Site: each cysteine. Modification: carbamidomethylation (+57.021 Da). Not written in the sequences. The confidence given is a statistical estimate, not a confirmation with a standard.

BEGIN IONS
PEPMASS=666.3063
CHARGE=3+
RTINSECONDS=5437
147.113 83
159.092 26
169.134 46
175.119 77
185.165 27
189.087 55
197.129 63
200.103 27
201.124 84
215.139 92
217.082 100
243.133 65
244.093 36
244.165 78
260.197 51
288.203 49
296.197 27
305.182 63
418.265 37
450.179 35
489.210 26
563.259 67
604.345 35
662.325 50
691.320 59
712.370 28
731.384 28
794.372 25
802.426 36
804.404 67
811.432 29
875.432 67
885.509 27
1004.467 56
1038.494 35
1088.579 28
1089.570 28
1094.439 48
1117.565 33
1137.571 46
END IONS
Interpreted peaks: 175.119 [y(1) +R], 450.179 [y(3) +CD], 563.259 [y(4) +L], 691.320 [y(5) +Q], 804.404 [y(6) +L], 189.087 [b(2) +TS], 489.210 [b(4) +HY], 1094.439 [b(9)]
Rank 1: TSHYPYSEEVLQLCDR (confident)
Precursor error: -1.3 ppm
Matched intensity: 22%
Cleavages seen: 8 of 15
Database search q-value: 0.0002
Precursor neutral mass: 1995.897 Da

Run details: Taxon: Rattus norvegicus. Experimental condition: strain: Sprague-Dawley; material: liver; treatment: disulfiram; dose: 100 mg/kg body weight; medium: standard diet; time: 12 weeks. The proteins had been digested by trypsin. Measured on Q Exactive (HCD).